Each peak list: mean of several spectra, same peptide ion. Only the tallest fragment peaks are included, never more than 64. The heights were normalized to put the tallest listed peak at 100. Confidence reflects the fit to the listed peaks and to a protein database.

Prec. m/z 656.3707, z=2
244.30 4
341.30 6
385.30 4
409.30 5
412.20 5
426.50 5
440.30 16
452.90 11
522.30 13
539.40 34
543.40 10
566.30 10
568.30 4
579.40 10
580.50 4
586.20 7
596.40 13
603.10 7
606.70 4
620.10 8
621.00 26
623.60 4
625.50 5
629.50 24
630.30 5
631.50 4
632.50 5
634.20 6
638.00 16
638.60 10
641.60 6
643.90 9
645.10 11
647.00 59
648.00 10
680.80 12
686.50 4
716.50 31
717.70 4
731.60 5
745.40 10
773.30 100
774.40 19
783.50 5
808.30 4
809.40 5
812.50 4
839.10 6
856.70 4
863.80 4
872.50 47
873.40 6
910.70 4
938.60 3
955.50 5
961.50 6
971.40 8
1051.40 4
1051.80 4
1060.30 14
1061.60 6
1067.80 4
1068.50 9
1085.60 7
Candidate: IINVVGPDM[+15.9949]LPK - almost certain
PTMs: oxidation on M9
Calculated monoisotopic mass: 1310.7268 Da
Bond coverage: 7 of 11
Protein's organism: Schizosaccharomyces pombe
Ions assigned: 244.30 y(2), 341.30 b(3), 440.30 b(4), 522.30 b(5)-17, 539.40 b(5), 543.40 y(10)^2+, 579.40 b(6)-17, 580.50 b(6)-17 isotope, 596.40 b(6), 647.00 precursor-18^2+, 716.50 y(6), 773.30 y(7), 774.40 y(7) isotope, 872.50 y(8), 873.40 y(8) isotope, 955.50 b(9), 971.40 y(9), 1068.50 b(10), 1085.60 y(10)

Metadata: Sample: Schizosaccharomyces pombe. Method used for fragmentation: CID. Fragment masses are of low resolution, good to about 0.5 m/z.